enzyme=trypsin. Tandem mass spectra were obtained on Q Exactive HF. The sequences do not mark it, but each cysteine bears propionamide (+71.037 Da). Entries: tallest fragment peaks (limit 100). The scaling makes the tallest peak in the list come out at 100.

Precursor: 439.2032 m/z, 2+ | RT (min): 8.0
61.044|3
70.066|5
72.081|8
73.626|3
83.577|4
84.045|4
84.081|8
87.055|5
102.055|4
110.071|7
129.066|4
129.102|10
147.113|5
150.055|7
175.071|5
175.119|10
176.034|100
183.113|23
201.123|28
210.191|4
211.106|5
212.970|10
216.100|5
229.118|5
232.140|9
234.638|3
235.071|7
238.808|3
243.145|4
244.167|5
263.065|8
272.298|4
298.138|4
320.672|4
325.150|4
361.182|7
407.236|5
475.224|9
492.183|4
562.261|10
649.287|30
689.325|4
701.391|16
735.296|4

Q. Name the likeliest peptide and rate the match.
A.
* EVSSNEGR, probability 99%

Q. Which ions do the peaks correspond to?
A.
72.08 imm V
84.05 imm E-H2O
87.06 imm N
102.06 a1
175.12 y1
201.12 a2
211.11 b2-H2O
229.12 b2
232.14 y2
298.14 b3-H2O
325.15 y6++
361.18 y3
475.22 y4
562.26 y5
649.29 y6